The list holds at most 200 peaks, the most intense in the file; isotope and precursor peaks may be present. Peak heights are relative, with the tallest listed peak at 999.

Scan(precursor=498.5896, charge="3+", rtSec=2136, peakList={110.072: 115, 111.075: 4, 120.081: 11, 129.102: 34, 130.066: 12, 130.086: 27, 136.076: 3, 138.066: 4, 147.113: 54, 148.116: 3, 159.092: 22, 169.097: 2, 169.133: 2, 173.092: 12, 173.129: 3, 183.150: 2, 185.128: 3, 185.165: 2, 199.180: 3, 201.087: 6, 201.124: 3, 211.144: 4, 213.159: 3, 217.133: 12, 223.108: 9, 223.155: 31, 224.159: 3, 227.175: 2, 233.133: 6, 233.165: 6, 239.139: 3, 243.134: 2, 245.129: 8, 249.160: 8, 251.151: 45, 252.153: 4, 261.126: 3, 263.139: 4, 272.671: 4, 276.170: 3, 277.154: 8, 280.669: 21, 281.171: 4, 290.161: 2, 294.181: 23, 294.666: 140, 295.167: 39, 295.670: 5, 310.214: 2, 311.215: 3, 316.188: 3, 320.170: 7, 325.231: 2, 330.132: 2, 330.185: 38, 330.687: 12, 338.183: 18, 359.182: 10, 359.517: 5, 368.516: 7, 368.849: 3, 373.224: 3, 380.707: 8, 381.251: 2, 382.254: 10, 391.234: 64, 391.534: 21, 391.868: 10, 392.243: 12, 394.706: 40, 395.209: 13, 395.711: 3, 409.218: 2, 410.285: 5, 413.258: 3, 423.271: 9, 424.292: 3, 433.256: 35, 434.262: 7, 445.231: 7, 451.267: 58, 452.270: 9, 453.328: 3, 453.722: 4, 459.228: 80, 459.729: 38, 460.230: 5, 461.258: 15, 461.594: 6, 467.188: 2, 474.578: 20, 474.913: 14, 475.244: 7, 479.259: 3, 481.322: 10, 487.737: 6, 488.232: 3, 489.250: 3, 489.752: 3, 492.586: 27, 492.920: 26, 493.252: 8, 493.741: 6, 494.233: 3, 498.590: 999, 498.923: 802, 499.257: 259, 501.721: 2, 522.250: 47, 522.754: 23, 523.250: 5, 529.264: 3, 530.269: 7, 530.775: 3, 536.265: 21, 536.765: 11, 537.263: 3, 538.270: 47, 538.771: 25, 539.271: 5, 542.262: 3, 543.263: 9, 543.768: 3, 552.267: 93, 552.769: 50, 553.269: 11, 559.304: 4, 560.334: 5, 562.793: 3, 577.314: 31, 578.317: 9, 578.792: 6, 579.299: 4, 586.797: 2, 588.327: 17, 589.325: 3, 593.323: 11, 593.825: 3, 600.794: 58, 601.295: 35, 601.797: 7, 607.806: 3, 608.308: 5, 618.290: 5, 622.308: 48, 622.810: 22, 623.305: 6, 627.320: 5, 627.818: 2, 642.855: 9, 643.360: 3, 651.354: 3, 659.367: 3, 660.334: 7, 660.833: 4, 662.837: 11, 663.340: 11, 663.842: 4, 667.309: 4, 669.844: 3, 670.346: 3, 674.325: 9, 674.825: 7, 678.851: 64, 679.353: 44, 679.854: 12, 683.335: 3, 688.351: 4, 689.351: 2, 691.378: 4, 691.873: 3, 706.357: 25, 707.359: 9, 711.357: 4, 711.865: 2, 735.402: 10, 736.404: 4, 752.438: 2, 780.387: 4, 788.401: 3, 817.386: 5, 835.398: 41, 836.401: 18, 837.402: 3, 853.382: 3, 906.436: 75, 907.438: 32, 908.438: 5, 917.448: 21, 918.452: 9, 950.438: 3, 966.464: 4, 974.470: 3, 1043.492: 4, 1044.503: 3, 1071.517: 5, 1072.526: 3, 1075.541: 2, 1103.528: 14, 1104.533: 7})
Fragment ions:
- parent^3, 498.59
- parent^3+i, 498.92
- parent^3+2i, 499.26
- b5^2, 294.67
- H immonium, 110.07
- b9^2, 552.27
- b8^2, 459.23
- y7, 906.44
- y11^2, 678.85
- y3, 391.23
- b4, 451.27
- b10^2, 600.79
- y1, 147.11
- b9^2+i, 552.77
- y10^2, 622.31
- y8^2, 522.25
- b2, 251.15
- y11^2+i, 679.35
- y6, 835.40
- b7^2, 394.71
- b5^2+i, 295.17
- b8^2+i, 459.73
- b6^2, 330.19
- b10^2+i, 601.30
- b4-18, 433.26
- y1-18, 129.10
- y7+i, 907.44
- y4, 577.31
- a2, 223.16
- y1-17, 130.09
- parent-18^3, 492.59
- parent-18^3+i, 492.92
- y5, 706.36
- y2, 294.18
- y8^2+i, 522.75
- y10^2+i, 622.81
- W immonium, 159.09
- b8, 917.45
- b3, 338.18
- y6+i, 836.40
- b5, 588.33
- b9, 1103.53
- b7^2+i, 395.21
- int AE-28, 173.09
- b6^2+i, 330.69
- b4-18^2, 217.13
- y11^2+2i, 679.85
- b9^2+2i, 553.27
- F immonium, 120.08
- y5+i, 707.36
- b4+i, 452.27
- b8+i, 918.45
- b9-18^2, 543.26
- b11^2, 674.33
- y4+i, 578.32
- a4, 423.27
- parent-18^3+2i, 493.25
- y2-17, 277.15
- int PF, 245.13
- b9+i, 1104.53
- b4-18+i, 434.26
- b11^2+i, 674.83
- b10^2+2i, 601.80
- b3-18, 320.17
- y9^2, 578.79
- int AE, 201.09
- b8^2+2i, 460.23
- a5, 560.33
- y6-18, 817.39
- y8^2+2i, 523.25
- b5^2+2i, 295.67
- y7+2i, 908.44
- y5-18, 688.35
- b2+i, 252.15
- y7^2, 453.72
- y8, 1043.49
- y9^2+i, 579.30
- y4-18, 559.30
- H immonium+i, 111.08
- b6, 659.37
- y8+i, 1044.50
- y3-18, 373.22
- y11-18^2, 669.84
- y2-18, 276.17
- a2+i, 224.16
- y6+2i, 837.40
- int LS, 201.12
- int LS-28, 173.13
- b9-18^2+i, 543.77
- y11-18^2+i, 670.35
- y1+i, 148.12
- b7, 788.40
- b7^2+2i, 395.71
- y5-18+i, 689.35
- int HAEE, 467.19
- int SIHA, 409.22
- int AEE, 330.13
Shortlist:
1) HLSIHAEEWPFK 0.99
Molecular formula: C71H100N18O18
Theoretical neutral mass: 1492.7463 Da
Mass error: +0.4 ppm
Bond coverage: 11 of 11
Measured neutral mass: 1492.747 Da
Order taken from the database: none

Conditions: Sample details: run type: standard. Fragmented using HCD. Sample: chemically synthesised peptides.